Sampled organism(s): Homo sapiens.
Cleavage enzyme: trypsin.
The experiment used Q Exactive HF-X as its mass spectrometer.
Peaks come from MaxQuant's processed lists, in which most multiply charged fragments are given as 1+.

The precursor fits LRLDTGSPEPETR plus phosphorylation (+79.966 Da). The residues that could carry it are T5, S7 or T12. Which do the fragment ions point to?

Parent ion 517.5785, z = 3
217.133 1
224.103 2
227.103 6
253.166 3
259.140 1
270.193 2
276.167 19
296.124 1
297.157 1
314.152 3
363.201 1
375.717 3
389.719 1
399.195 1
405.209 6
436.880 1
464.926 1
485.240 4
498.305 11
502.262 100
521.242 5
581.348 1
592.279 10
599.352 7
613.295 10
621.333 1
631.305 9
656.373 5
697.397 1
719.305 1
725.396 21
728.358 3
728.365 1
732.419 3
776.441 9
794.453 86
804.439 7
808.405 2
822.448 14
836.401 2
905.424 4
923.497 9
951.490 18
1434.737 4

The site is S7, that is, LRLDTGS[+79.9663]PEPETR. The ions b5 at 599.352 and b6 at 656.373 fit S7 and not T5. y2 at 276.167, y4 at 502.262 and y5 at 631.305: consistent with S7, not with T12.

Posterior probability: 0.99
Identified fragments:
502.262 → y4
725.396 → b7-H3PO4
276.167 → y2
951.490 → b9-H3PO4
822.448 → b8-H3PO4
498.305 → b4
592.279 → y11-H3PO4 2+
613.295 → y5-H2O
631.305 → y5
599.352 → b5
405.209 → y3
227.103 → PE internal
656.373 → b6
485.240 → y4-NH3
253.166 → b2-NH3
728.358 → y6
270.193 → b2
363.201 → b7-H3PO4 2+
259.140 → y2-NH3
399.195 → y7-H3PO4 2+